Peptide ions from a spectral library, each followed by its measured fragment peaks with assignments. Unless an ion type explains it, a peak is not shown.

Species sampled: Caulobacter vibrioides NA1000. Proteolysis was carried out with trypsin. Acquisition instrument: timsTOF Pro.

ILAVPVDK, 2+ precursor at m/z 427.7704
<pre>
227.173 ... 2.9 (b2)
262.137 ... 8.0 (y2)
298.211 ... 5.6 (b3)
312.156 ... 3.7 (int. PVD)
343.198 ... 2.1 (y3-H2O)
361.213 ... 4.5 (y3)
440.244 ... 3.8 (y4-H2O)
458.261 ... 100.0 (y4)
557.332 ... 9.9 (y5)
628.369 ... 48.0 (y6)
741.451 ... 23.5 (y7)
</pre>
Probability: 0.99

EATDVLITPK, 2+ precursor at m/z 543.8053
<pre>
244.168 ... 8.5 (y2)
284.120 ... 4.6 (b3-H2O)
328.181 ... 4.6 (y3-NH3)
345.212 ... 39.6 (y3)
399.154 ... 29.0 (b4-H2O)
429.234 ... 23.1 (int. TDVL)
440.280 ... 6.8 (y4-H2O)
458.298 ... 30.6 (y4)
516.232 ... 7.0 (b5)
571.383 ... 100.0 (y5)
611.308 ... 7.2 (b6-H2O)
670.441 ... 8.2 (y6)
724.374 ... 4.8 (b7-H2O)
768.443 ... 8.6 (y7-NH3)
785.483 ... 10.6 (y7)
869.515 ... 7.0 (y8-NH3)
886.525 ... 5.2 (y8)
</pre>
Probability: 0.99

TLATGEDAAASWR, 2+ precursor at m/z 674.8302
<pre>
215.139 ... 10.8 (b2)
258.107 ... 2.4 (int. DAA)
286.175 ... 14.2 (b3)
288.117 ... 5.3 (int. TGE)
343.189 ... 2.9 (y2-H2O)
344.171 ... 2.7 (y2-NH3)
359.230 ... 2.1 (a4)
361.200 ... 7.5 (y2)
369.212 ... 5.6 (b4-H2O)
387.224 ... 12.4 (b4)
403.148 ... 9.3 (int. TGED)
426.237 ... 7.1 (b5-H2O)
431.205 ... 2.2 (y3-NH3)
444.246 ... 6.5 (b5)
448.230 ... 32.0 (y3)
519.268 ... 47.0 (y4)
523.238 ... 6.0 (y10-H2O++)
555.280 ... 5.1 (b6-H2O)
573.282 ... 5.9 (b6)
590.305 ... 47.5 (y5)
615.298 ... 2.4 (y12-H2O++)
661.344 ... 48.6 (y6)
670.297 ... 2.8 (b7-H2O)
688.316 ... 7.0 (b7)
759.350 ... 6.5 (b8)
776.367 ... 55.5 (y7)
812.377 ... 3.1 (b9-H2O)
905.413 ... 25.9 (y8)
944.423 ... 5.1 (y9-H2O)
962.433 ... 87.3 (y9)
1045.469 ... 8.8 (y10-H2O)
1063.478 ... 100.0 (y10)
1116.507 ... 39.4 (y11-H2O)
1134.516 ... 44.6 (y11)
1135.520 ... 45.2 (y11 isotope)
</pre>
Probability: 0.99

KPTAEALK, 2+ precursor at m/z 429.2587
<pre>
272.125 ... 7.3 (int. AEA)
331.236 ... 13.2 (y3)
365.213 ... 18.0 (y7++)
398.241 ... 6.4 (b4)
399.189 ... 17.0 (int. PTAE)
470.224 ... 31.5 (int. PTAEA)
510.260 ... 6.9 (b5-NH3)
531.323 ... 16.7 (y5)
580.306 ... 3.7 (b6-H2O)
581.301 ... 9.5 (b6-NH3)
583.308 ... 13.0 (int. PTAEAL)
598.320 ... 46.1 (b6)
614.350 ... 4.5 (y6-H2O)
632.364 ... 61.3 (y6)
711.403 ... 5.1 (b7)
729.412 ... 100.0 (y7)
</pre>
Probability: 0.99

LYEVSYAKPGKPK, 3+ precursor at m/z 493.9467
<pre>
249.157 ... 28.1 (a2)
283.178 ... 12.2 (int. KPG)
322.142 ... 14.8 (int. SYA)
378.204 ... 4.8 (a3)
411.273 ... 7.8 (y4-H2O)
429.281 ... 8.8 (y4)
479.211 ... 4.7 (int. YEVS)
488.291 ... 11.3 (y9++)
526.334 ... 100.0 (y5)
528.812 ... 7.2 (y10-H2O++)
537.812 ... 9.3 (y10++)
593.336 ... 14.3 (y11-H2O++)
593.838 ... 16.9 (y11-H2O++ isotope)
602.339 ... 21.3 (y11++)
602.844 ... 22.7 (y11++ isotope)
637.400 ... 8.9 (y6-NH3)
654.435 ... 10.6 (y6)
683.875 ... 10.2 (y12++)
725.466 ... 27.8 (y7)
888.533 ... 27.1 (y8)
975.559 ... 84.8 (y9)
</pre>
Probability: 0.99

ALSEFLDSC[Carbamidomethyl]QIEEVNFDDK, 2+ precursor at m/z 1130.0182
<pre>
377.167 ... 9.4 (y3)
401.207 ... 9.4 (b4)
530.259 ... 7.6 (b5-H2O)
548.270 ... 3.8 (b5)
638.290 ... 9.2 (y5)
643.337 ... 8.6 (b6-H2O)
737.350 ... 2.6 (y6)
776.396 ... 14.2 (b7)
866.375 ... 10.0 (y7)
929.912 ... 10.2 (y15++)
995.448 ... 6.6 (y8)
1005.415 ... 5.8 (b9-H2O)
1121.510 ... 12.6 (precursor-NH3++)
1236.585 ... 9.6 (y10)
1246.601 ... 5.2 (b11-H2O)
2259.030 ... 100.0 (precursor)
</pre>
Probability: 0.99